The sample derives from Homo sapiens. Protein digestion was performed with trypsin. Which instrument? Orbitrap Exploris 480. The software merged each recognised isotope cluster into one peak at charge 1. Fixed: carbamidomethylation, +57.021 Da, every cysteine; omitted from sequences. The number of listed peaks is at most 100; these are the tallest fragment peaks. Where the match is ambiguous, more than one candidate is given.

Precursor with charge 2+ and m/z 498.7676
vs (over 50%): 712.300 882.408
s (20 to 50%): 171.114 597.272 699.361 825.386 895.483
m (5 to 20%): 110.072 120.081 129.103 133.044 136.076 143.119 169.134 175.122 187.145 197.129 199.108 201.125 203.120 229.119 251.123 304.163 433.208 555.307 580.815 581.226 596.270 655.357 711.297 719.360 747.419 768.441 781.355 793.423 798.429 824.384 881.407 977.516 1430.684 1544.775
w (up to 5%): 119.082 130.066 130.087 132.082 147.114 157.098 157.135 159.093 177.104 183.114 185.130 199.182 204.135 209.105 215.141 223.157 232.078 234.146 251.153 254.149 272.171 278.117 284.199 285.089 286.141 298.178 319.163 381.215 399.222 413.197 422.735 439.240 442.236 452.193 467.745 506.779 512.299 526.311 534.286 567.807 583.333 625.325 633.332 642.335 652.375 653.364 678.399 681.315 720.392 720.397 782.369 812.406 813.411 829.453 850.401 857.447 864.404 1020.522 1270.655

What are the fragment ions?
175.122 y1 +R, 272.171 y2 +P, 555.307 y4 +PW, 642.335 y5 +S, 699.361 y6 +G, 798.429 y7 +V, 895.483 y8 +P, 199.108 b2 +TP, 298.178 b3 +V, 442.236 b5 +GS, 439.240 y8-H2O^2+, 171.114 a2, 159.093 Imm-W

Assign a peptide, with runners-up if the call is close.
TPVGSPWPR
How sure: 99%